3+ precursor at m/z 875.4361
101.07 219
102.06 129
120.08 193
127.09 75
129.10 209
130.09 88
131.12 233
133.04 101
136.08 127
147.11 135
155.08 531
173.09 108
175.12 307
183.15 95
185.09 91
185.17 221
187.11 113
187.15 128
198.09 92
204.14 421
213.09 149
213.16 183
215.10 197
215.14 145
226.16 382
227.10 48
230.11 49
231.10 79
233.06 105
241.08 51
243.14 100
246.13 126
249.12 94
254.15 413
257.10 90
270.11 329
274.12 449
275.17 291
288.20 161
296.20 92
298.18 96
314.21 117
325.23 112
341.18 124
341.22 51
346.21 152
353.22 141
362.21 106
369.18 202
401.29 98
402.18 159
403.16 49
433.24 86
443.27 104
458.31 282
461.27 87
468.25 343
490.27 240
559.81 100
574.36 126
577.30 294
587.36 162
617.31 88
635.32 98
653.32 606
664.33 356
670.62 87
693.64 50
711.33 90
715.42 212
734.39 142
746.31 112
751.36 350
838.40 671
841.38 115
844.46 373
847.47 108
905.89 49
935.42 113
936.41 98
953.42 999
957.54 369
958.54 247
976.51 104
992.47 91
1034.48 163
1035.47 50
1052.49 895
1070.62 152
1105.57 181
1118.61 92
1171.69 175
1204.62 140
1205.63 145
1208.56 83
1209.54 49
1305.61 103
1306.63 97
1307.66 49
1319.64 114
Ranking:
1) LVTFLC[+57.0215]LEEVDPGVVDSSSSGSAAGK [almost certain]
Calculated monoisotopic mass: 2623.2687 Da
Mass error: +6.8 ppm
Explained intensity: 67%
Cleavages seen: 23 of 25
Organism: Homo sapiens
Order not fixed by the main ion series: L1-V2, G13-V14
Assigned peaks: {"953.42": "y11", "1052.49": "y12", "838.40": "y10", "653.32": "y15^2+", "155.08": "internal PG", "274.12": "internal LC[+57.0215]", "204.14": "y2", "254.15": "internal PGV", "664.33": "y8", "751.36": "y9", "468.25": "internal PGVVD", "270.11": "internal DPG", "577.30": "y7", "275.17": "y3", "490.27": "y6", "185.17": "a2", "129.10": "y1-H2O", "369.18": "internal VDPG", "215.10": "internal VD", "120.08": "imm(F)", "213.16": "b2", "1105.57": "b9", "1034.48": "y12-H2O", "346.21": "y4", "213.09": "internal DP", "1205.63": "b10 M+1", "215.14": "internal LE-CO", "734.39": "b6", "353.22": "internal PGVV", "1204.62": "b10", "147.11": "y1", "102.06": "imm(E)", "246.13": "internal LC[+57.0215]-CO", "574.36": "b5", "314.21": "b3", "1319.64": "b11", "187.11": "y2-NH3", "935.42": "y11-H2O", "847.47": "b7", "362.21": "internal TFL", "443.27": "b4-H2O", "976.51": "b8", "1305.61": "y15", "133.04": "imm(C(cam))", "243.14": "internal LE", "936.41": "y11-NH3", "249.12": "internal TF", "296.20": "b3-H2O", "185.09": "internal DP-CO", "130.09": "y1-NH3", "461.27": "b4", "433.24": "y5", "1208.56": "y14", "127.09": "internal PG-CO", "1035.47": "y12-NH3", "403.16": "internal C[+57.0215]LE", "230.11": "internal SAA"}

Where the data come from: organism=Homo sapiens. Enzymatic digestion was performed using trypsin. Peptides were fragmented with HCD.